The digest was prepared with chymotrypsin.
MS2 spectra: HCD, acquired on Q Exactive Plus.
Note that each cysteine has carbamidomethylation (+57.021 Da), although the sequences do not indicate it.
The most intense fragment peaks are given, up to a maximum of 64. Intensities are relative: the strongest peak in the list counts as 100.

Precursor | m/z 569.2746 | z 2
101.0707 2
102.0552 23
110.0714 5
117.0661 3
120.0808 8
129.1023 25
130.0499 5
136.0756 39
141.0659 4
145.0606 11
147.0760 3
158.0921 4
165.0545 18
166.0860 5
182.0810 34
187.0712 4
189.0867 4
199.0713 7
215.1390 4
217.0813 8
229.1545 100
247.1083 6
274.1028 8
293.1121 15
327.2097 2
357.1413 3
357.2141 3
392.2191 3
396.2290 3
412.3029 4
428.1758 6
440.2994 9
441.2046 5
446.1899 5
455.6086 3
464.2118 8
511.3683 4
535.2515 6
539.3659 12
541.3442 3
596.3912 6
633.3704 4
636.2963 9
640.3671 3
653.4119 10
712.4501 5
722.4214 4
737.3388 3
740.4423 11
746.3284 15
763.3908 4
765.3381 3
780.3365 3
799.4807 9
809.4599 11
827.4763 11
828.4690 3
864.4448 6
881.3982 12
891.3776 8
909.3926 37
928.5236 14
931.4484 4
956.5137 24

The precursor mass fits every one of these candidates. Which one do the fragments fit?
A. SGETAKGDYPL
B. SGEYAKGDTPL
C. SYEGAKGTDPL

Select A (SGETAKGDYPL). b and y ions with a match: 9 for A, 6 for B and 3 for C.

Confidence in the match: almost certain, 99%
Marked peaks: y2 = 229.1545; y3 = 392.2191; y7 = 763.3908; y8 = 864.4448; b2 = 145.0606; b3 = 274.1028; b5 = 446.1899; b8 = 746.3284; b9 = 909.3926; b4-H2O = 357.1413; b5-H2O = 428.1758; b9-H2O = 891.3776; a2 = 117.0661; a9 = 881.3982; int. KGDY = 464.2118; Imm-E = 102.0552; Imm-Y = 136.0756